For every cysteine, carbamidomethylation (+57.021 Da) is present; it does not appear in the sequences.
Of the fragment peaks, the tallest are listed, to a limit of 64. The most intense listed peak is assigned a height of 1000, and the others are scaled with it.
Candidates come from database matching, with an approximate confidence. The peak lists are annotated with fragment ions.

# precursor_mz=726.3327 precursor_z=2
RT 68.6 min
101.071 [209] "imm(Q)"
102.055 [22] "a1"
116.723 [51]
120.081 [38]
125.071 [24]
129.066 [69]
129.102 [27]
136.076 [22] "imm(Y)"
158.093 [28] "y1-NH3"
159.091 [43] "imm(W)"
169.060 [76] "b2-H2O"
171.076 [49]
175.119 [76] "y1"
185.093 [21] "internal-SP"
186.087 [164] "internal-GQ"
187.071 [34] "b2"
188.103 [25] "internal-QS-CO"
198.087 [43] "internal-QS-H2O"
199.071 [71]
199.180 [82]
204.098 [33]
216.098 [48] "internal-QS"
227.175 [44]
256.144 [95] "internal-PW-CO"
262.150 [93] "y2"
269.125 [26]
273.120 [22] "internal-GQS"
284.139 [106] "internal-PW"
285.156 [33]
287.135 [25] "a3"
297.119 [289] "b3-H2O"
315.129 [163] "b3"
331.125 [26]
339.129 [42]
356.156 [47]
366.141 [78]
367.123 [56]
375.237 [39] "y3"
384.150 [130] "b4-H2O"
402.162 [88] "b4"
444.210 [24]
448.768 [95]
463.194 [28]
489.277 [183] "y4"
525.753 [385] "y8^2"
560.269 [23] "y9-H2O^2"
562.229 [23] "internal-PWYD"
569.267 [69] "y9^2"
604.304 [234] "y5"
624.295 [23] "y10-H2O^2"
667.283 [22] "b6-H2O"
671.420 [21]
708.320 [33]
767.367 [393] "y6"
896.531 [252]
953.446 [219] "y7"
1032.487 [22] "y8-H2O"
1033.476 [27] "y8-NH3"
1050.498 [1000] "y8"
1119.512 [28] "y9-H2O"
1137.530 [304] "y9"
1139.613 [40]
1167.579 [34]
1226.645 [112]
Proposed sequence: EGQSPWYDNLSR
Confidence: confident, 99%
Intensity explained: 77%
Bonds covered: 10 of 11

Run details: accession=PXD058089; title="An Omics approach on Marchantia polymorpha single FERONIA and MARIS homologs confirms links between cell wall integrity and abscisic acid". Sample source (organism): Marchantia polymorpha. Conditions of this sample: run type: fraction series; material: thallus with rhizoids; pooled conditions: Tak-1, Tak-2, Mpfer-1, Mpmri-1; extract: strong cation exchange fractionation; fraction: SCX fraction 7. The protease here was trypsin. Acquisition details: instrument Q Exactive Plus, fragmentation HCD.